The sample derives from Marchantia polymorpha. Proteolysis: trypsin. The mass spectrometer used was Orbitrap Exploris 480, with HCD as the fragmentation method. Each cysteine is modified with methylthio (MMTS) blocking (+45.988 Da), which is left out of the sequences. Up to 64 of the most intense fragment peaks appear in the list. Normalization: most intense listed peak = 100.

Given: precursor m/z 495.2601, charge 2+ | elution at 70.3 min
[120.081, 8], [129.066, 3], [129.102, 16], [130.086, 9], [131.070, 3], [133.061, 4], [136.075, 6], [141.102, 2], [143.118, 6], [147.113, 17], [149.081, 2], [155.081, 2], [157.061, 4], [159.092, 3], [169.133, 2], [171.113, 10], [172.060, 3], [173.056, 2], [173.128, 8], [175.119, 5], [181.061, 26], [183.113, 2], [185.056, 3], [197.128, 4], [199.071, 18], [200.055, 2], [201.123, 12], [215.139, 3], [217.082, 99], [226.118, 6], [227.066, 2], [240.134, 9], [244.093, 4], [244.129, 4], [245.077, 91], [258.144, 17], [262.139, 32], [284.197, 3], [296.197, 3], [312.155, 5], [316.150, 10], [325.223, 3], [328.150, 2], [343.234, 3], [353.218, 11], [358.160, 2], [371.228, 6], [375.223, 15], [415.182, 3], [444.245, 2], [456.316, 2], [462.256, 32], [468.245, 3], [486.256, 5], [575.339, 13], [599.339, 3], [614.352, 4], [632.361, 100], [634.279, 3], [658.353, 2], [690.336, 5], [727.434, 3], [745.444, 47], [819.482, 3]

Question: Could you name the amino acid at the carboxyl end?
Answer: K = lysine.

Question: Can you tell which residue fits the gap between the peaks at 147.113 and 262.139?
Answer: A gap of 115.026 fits aspartate (D), residue mass 115.027.

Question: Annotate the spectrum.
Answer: y1+ (147.113), y2+ (262.139), y3+ (375.223), y4+ (462.256), y5+ (575.339), y6+ (632.361), y7+ (745.444), b2+ (245.077), b3+ (358.160), b4+ (415.182), y1-H2O+ (129.102), y1-NH3+ (130.086), y2-H2O+ (244.129), y4-H2O+ (444.245), y6-H2O+ (614.352), y7-H2O+ (727.434), b2-H2O+ (227.066), a2+ (217.082), precursor-H2O++ (486.256), int. IG-CO (143.118), int. IG (171.113), int. LS-CO (173.128), int. LS-H2O (183.113), int. LS (201.123), int. GLS-H2O (240.134), int. GLS (258.144), int. IGL (284.197), int. SLD (316.150), int. IGLS (371.228)

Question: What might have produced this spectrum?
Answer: DEIGLSLDK, 0.99

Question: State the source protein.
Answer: RuBisCO large subunit-binding protein subunit beta, chloroplastic (AXG93_3040s1370, A0A176VZV5), residues 370 to 378.

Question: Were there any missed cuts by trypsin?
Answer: The peptide contains none.

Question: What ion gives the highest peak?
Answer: The signal at m/z 632.361 corresponds to y6+, namely the last 6 residues (GLSLDK), charge 1+.

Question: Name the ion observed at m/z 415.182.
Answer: Peak m/z 415.182 -> b4+: the first 4 residues (DEIG), charge 1+.